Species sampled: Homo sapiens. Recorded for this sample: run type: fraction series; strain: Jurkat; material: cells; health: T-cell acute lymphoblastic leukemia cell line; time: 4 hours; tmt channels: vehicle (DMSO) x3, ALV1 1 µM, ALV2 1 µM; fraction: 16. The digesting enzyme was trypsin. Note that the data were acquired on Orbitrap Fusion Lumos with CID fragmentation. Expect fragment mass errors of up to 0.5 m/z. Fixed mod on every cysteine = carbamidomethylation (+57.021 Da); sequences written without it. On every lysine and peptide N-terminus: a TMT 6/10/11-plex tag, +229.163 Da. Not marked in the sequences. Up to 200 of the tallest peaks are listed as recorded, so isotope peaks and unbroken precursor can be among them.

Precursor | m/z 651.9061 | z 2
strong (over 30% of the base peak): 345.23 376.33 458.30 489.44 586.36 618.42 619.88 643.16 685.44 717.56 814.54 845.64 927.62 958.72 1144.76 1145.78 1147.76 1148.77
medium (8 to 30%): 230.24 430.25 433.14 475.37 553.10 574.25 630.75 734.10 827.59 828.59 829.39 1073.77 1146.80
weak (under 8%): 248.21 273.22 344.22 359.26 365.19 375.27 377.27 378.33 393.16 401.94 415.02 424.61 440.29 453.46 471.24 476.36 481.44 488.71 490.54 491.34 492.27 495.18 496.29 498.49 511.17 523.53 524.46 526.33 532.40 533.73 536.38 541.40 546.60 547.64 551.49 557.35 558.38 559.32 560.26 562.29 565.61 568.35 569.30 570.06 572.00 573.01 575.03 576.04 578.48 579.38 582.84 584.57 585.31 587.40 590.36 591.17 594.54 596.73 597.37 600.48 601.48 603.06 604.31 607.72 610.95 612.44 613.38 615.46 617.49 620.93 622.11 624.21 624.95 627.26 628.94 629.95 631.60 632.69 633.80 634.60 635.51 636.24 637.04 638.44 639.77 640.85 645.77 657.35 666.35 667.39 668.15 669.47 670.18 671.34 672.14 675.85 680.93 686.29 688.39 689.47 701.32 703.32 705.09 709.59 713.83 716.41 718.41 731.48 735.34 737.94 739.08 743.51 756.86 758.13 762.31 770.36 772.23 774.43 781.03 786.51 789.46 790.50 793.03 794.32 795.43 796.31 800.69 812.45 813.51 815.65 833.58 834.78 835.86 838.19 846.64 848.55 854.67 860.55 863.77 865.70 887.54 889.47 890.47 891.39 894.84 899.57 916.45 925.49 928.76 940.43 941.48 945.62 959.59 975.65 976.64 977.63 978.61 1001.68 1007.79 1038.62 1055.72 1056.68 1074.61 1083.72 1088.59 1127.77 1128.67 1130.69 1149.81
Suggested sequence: DLQVELK (very high, 99%)
Calculated monoisotopic mass: 1301.7960 Da
Mass error: +1.2 ppm
Bond coverage: 6 of 6
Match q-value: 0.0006
Protein's organism: Homo sapiens
Order not shown by the fragments: none
Fragment assignments: 376.33 y1, 489.44 y2, 618.42 y3, 717.56 y4, 845.64 y5, 958.72 y6, 345.23 b1, 458.30 b2, 586.36 b3, 685.44 b4, 814.54 b5, 927.62 b6, 600.48 y3-H2O, 827.59 y5-H2O, 828.59 y5-NH3, 440.29 b2-H2O, 568.35 b3-H2O, 569.30 b3-NH3, 430.25 a2, 558.38 a3, 643.16 precursor-H2O^2+, 377.27 y1 M+1, 490.54 y2 M+1, 587.40 b3 M+1, 686.29 b4 M+1, 718.41 y4 M+1, 815.65 b5 M+1, 829.39 y5-NH3 M+1, 846.64 y5 M+1, 928.76 b6 M+1, 959.59 y6 M+1